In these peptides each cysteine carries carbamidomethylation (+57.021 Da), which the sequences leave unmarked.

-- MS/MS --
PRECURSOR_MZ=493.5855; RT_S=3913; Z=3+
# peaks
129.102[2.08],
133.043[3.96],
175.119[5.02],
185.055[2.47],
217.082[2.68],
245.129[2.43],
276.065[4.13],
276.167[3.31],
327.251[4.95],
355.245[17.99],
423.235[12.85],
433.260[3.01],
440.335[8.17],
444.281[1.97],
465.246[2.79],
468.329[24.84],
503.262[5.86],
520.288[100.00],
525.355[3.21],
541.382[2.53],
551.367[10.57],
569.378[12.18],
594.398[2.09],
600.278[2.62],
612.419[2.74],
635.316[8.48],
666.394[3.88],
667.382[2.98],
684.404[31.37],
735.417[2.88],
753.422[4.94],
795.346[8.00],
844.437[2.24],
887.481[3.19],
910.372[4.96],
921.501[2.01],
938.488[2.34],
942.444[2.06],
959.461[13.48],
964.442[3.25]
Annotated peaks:
m/z 520.288: y4
m/z 684.404: b6
m/z 468.329: b4
m/z 355.245: b3
m/z 959.461: b8
m/z 423.235: y3
m/z 569.378: b5
m/z 551.367: b5-18
m/z 635.316: y5
m/z 440.335: a4
m/z 795.346: y6
m/z 503.262: y4-17
m/z 175.119: y1
m/z 910.372: y7
m/z 327.251: a3
m/z 276.065: int DC
m/z 133.043: imm(C(cam))
m/z 666.394: b6-18
m/z 276.167: y2
m/z 667.382: b6-17
m/z 217.082: int TD
m/z 541.382: a5
m/z 245.129: int PF
m/z 844.437: b7
m/z 942.444: b8-17
ID: RVVLTDCDPFTR (secure, 99%)
Molecular formula: C63H103N19O20S
Monoisotopic mass: 1477.7347 Da
Intensity explained: 88%
Cleavages seen: 9 of 11
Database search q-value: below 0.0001

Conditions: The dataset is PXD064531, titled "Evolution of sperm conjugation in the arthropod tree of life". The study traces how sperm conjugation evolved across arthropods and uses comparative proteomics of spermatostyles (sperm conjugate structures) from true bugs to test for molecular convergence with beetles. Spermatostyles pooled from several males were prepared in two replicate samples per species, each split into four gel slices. Sample details: organism: Cuerna striata; material: spermatostyles (pooled from several males); extract: SDS-PAGE gel slice, in-gel tryptic digest; fraction: gel slice 2. Proteins were proteolysed with trypsin. For these measurements the instrument was Orbitrap Fusion Lumos.